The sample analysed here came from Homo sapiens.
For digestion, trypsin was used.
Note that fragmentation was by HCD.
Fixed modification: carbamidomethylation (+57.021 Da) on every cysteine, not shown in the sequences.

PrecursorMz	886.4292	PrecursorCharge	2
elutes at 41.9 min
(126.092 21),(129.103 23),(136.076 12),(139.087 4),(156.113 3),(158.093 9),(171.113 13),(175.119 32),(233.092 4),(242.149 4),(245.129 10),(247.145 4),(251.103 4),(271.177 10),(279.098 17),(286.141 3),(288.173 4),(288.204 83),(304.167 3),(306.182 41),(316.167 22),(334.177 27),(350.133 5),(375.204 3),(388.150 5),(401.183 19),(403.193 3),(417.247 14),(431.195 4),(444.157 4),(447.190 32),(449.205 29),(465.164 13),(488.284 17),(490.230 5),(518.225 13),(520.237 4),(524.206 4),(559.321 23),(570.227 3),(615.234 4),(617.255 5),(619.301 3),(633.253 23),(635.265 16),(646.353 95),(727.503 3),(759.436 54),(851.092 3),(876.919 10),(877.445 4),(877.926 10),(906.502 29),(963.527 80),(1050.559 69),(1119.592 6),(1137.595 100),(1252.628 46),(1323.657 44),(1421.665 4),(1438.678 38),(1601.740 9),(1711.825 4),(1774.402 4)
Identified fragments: 136.08 [imm(Y)]; 158.09 [y(1)-NH3]; 171.11 [b(1)]; 175.12 [y(1)]; 251.10 [int(YD-CO)]; 271.18 [y(2)-NH3]; 279.10 [int(YD)]; 288.20 [y(2)]; 306.18 [a(2)]; 316.17 [b(2)-H2O]; 334.18 [b(2)]; 350.13 [int(YDA)]; 417.25 [y(3)]; 431.20 [b(3)-H2O]; 449.21 [b(3)]; 465.16 [int(YDAD)]; 488.28 [y(4)]; 520.24 [b(4)]; 559.32 [y(5)]; 617.26 [b(5)-H2O]; 635.27 [b(5)]; 646.35 [y(6)]; 759.44 [y(7)]; 906.50 [y(8)]; 963.53 [y(9)]; 1050.56 [y(10)]; 1137.60 [y(11)]; 1252.63 [y(12)]; 1323.66 [y(13)]; 1421.67 [y(14)-NH3]; 1438.68 [y(14)]; 1601.74 [y(15)]
Proposed sequence: [+42.0106]-KYDADSSGFISAAELR [99%]
Theoretical neutral mass: 1770.8424 Da
Error: +0.8 ppm
Intensity explained: 79%
Bonds covered: 15 of 15
Species: Homo sapiens
Order not fixed by the main ion series: none